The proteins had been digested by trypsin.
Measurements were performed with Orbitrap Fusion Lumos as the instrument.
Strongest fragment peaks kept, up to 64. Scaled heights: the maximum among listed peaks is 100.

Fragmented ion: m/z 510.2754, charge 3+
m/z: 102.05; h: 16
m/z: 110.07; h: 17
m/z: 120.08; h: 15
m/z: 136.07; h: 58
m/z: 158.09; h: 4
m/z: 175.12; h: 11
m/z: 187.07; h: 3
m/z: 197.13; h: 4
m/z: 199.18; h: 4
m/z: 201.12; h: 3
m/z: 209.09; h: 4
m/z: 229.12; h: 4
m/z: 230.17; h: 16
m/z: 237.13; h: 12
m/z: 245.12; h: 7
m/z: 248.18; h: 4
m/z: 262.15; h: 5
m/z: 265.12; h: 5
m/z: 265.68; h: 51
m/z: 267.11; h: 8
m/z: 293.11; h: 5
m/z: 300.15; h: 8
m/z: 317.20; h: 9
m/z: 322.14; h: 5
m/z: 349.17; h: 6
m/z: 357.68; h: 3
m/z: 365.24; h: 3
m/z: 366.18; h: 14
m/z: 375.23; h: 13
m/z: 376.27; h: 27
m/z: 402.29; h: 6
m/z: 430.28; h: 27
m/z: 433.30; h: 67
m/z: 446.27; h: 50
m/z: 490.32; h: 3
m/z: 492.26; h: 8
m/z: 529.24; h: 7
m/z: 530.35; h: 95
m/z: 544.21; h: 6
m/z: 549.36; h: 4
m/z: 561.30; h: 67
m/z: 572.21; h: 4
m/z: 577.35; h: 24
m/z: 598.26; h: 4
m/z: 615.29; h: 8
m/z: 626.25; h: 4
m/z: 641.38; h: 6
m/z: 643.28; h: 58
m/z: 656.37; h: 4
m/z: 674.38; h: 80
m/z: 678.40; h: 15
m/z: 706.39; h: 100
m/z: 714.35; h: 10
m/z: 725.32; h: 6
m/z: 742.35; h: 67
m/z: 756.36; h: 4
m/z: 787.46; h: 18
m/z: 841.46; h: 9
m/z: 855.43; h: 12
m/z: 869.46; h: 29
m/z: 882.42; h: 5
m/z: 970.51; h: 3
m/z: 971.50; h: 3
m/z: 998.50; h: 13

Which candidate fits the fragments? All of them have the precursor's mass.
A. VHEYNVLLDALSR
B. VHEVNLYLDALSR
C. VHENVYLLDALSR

A, namely VHEYNVLLDALSR. The number of matched b and y ions is 14 for A, 9 for B and 11 for C.

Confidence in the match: high, 99%
Assigned peaks: y6 at 674.38, y5 at 561.30, b6 at 742.35, imm. Y at 136.07, b5 at 643.28, y4 at 446.27, y7 at 787.46, imm. H at 110.07, imm. E at 102.05, b3 at 366.18, y3 at 375.23, b7 at 855.43, b2 at 237.13, y1 at 175.12, a6 at 714.35, a5 at 615.29, internal LDA at 300.15, internal HE at 267.11, b4 at 529.24, y2-NH3 at 245.12, b6-NH3 at 725.32, internal HEYN at 544.21, y2 at 262.15, b5(2+) at 322.14, internal EY at 293.11, internal EY-CO at 265.12, internal LD at 229.12, y6-H2O at 656.37, y1-NH3 at 158.09, b5-NH3 at 626.25, internal LS at 201.12, internal DA at 187.07